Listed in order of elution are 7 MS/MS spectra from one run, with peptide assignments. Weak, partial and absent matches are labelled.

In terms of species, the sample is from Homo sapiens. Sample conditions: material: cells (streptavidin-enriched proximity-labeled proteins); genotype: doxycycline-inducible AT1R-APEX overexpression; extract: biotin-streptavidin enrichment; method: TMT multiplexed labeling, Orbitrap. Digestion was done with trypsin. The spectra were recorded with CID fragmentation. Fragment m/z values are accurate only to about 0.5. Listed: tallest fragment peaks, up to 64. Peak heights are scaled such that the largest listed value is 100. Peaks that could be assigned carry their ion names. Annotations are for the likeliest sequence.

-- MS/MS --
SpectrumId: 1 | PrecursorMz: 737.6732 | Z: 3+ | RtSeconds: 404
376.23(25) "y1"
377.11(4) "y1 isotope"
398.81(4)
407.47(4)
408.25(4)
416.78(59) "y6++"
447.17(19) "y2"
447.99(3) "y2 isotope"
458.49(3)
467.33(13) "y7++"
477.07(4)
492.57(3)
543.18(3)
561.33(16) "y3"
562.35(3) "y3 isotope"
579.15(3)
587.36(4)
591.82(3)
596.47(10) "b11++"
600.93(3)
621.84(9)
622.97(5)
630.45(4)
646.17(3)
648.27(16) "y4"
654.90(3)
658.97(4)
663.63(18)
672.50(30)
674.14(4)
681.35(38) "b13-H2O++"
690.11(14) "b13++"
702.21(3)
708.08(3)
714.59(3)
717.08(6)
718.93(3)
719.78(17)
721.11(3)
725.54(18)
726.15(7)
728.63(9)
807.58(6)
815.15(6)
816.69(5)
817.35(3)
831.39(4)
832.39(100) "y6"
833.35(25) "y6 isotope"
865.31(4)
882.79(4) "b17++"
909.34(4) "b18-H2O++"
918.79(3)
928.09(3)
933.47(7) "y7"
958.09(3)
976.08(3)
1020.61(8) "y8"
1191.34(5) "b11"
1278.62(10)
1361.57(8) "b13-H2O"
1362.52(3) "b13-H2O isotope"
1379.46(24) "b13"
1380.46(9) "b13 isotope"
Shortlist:
* TEHMSSSSENTSTPSSNAK(tmt) (99%)

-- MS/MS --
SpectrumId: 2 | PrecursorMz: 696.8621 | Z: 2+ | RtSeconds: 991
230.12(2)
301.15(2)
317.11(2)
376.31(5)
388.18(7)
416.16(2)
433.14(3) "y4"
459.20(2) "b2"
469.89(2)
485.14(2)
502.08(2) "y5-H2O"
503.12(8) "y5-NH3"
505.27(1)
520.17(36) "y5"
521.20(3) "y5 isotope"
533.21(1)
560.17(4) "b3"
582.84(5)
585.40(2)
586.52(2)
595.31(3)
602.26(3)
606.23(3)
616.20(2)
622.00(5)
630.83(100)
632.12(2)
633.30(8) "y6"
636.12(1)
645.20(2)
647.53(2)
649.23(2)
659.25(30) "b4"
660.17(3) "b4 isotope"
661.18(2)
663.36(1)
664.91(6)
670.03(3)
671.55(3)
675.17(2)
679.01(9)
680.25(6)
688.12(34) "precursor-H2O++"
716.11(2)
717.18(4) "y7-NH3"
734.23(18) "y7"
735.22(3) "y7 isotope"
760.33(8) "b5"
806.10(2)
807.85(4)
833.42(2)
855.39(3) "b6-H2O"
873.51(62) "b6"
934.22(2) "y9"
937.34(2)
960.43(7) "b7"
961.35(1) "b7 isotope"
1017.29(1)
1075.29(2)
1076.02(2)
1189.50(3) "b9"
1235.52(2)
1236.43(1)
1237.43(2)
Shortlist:
* (tmt)-TQTVTISDNAN (99%)

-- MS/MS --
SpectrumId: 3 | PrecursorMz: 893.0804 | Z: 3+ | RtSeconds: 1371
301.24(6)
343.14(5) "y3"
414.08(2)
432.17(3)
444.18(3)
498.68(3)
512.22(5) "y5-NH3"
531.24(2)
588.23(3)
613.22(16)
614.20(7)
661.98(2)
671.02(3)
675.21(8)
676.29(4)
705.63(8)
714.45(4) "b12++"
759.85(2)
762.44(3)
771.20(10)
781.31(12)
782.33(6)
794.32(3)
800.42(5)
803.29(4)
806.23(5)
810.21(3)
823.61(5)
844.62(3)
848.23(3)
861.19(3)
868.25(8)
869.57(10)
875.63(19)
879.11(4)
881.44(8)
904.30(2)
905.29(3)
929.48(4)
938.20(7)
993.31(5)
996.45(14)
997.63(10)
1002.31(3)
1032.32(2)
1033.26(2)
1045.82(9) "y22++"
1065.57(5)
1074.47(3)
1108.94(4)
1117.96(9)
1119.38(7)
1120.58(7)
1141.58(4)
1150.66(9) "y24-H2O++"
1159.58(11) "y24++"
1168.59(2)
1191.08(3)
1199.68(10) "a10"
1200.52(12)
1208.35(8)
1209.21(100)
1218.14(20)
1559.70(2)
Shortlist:
* (tmt)-QPMPSPSEGSLSSGGMDQGSDAPAR via the M+2 peak (55%)
* something else (45%)

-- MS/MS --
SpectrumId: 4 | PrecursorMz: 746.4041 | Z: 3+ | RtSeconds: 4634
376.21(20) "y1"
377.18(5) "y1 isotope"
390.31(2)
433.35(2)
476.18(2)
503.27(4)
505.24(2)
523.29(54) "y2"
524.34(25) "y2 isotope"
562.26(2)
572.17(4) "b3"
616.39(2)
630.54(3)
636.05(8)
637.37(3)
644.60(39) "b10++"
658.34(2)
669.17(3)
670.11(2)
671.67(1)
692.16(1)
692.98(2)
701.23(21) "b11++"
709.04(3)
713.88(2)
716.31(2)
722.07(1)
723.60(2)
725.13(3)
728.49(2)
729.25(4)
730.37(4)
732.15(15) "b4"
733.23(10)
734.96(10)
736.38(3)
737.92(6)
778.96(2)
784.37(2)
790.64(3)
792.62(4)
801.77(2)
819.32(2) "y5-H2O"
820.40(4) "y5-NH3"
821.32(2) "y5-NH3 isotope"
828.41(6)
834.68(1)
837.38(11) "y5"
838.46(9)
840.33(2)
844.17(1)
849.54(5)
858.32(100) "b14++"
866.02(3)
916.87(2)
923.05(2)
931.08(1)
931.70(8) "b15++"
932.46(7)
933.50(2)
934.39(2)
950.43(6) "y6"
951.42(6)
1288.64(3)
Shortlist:
* (tmt)-N(deam)NLC(cam)PSGSNIISNLFK(tmt) (50%)
* (tmt)-NN(deam)LC(cam)PSGSNIISNLFK(tmt) (45%)
Localization is not certain.

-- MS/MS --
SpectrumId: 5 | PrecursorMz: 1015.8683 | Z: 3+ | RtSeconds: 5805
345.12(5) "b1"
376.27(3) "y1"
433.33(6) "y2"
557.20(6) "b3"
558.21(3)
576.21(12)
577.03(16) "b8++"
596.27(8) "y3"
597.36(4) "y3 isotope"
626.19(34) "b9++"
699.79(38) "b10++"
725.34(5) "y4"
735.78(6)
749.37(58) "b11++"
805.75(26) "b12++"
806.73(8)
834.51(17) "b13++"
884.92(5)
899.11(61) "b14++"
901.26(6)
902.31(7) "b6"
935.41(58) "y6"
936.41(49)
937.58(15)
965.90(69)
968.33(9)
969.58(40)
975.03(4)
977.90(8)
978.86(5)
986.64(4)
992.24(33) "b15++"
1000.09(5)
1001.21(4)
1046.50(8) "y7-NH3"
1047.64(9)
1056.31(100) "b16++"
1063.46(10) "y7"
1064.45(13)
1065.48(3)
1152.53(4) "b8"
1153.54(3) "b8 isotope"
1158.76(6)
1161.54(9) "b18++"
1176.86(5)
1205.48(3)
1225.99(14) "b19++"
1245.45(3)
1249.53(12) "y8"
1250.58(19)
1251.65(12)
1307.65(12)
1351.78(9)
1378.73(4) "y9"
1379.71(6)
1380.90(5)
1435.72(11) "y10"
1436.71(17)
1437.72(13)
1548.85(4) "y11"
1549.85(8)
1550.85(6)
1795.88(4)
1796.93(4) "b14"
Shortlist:
* (tmt)-DPDVN(deam)MLHVFVLGEWQPIEYGK(tmt) (85%)
* something else (15%)

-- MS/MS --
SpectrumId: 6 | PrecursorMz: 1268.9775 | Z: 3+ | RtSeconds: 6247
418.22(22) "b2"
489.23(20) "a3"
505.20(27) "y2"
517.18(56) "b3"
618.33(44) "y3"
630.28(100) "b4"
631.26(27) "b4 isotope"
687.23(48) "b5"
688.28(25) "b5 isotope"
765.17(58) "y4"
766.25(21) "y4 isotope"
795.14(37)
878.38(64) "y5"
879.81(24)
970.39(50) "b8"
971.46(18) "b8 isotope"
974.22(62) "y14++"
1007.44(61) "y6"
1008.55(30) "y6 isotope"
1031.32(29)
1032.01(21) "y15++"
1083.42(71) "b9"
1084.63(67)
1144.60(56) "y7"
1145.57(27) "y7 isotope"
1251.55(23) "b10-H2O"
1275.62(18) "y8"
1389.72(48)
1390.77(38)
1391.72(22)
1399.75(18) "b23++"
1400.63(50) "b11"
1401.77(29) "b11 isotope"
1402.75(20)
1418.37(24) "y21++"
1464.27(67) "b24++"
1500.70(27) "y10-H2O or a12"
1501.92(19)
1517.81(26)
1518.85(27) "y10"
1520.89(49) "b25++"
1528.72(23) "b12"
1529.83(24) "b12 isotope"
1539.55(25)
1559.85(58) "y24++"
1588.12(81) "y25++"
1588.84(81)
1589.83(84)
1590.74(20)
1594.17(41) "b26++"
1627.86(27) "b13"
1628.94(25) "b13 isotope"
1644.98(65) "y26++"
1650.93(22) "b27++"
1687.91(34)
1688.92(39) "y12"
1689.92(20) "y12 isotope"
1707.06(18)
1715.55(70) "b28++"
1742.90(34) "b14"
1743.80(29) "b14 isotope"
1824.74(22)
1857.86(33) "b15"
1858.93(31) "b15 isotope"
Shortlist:
* (tmt)-STVIGPGELWMQVDDC(cam)VVAQN(deam)MHELFLEK(tmt) (45%)
* (tmt)-STVIGPGELWMQ(deam)VDDC(cam)VVAQNMHELFLEK(tmt) (25%)
* (tmt)-STVIGPGELWMQVDDC(cam)VVAQ(deam)NMHELFLEK(tmt) (20%)
Localization is not certain.

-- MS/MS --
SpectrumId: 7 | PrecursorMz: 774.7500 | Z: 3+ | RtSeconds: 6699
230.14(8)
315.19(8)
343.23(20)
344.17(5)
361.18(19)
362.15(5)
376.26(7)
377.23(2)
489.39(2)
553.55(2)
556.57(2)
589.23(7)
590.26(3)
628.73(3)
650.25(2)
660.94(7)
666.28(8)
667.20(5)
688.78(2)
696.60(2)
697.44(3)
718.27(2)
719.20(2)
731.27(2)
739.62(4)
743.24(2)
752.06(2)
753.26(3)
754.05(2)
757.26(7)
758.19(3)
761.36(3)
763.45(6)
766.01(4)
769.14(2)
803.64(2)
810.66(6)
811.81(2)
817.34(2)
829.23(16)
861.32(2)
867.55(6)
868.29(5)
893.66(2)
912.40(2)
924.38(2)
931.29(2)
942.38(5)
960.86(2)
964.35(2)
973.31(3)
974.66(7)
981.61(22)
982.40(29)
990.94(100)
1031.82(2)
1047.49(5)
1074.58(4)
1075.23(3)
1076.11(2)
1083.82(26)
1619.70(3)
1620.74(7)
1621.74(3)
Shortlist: unknown